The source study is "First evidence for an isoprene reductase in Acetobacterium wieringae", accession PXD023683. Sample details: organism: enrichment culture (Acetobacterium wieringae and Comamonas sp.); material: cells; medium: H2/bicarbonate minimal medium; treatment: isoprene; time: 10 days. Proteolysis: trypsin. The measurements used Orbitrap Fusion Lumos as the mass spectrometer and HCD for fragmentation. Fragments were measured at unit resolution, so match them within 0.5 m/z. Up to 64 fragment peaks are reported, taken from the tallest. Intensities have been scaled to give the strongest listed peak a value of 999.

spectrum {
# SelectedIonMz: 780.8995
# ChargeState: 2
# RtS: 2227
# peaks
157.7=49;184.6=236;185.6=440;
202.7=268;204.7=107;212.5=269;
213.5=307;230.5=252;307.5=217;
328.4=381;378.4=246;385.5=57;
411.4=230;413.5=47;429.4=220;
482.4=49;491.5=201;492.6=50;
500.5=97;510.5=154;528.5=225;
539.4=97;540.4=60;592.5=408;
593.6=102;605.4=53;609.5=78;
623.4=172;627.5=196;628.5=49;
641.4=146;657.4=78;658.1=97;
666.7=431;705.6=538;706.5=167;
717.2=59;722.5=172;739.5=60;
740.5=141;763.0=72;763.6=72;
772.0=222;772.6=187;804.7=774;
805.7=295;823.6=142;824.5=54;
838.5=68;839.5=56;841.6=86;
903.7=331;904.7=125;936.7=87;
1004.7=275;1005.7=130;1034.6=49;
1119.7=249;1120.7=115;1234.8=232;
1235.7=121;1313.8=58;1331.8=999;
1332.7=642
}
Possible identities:
1. QTPDDTVVLTLACGK (prob. 99%)
Modified residues: none
Formula: C66H113N17O24S
Calculated monoisotopic mass: 1559.7865 Da
Explained intensity: 62%
Fragment annotation: 1331.8 [y13] | 804.7 [y8] | 1332.7 [y13 iso1] | 705.6 [y7] | 666.7 [y13(2+)] | 592.5 [y6] | 903.7 [y9] | 805.7 [y8 iso1] | 1004.7 [y10] | 230.5 [b2] | 1119.7 [y11] | 378.4 [y4] | 1234.8 [y12] | 772.0 [parent-H2O(2+)] | 307.5 [y3] | 491.5 [y5] | 706.5 [y7 iso1] | 641.4 [b6-NH3] | 740.5 [b7-NH3] | 1005.7 [y10 iso1] | 904.7 [y9 iso1] | 1235.7 [y12 iso1] | 1120.7 [y11 iso1] | 593.6 [y6 iso1] | 539.4 [b5-H2O] | 657.4 [y13-H2O(2+)] | 838.5 [b8-H2O] | 739.5 [b7-H2O] | 717.2 [y14(2+)] | 1313.8 [y13-H2O] | 492.6 [y5 iso1]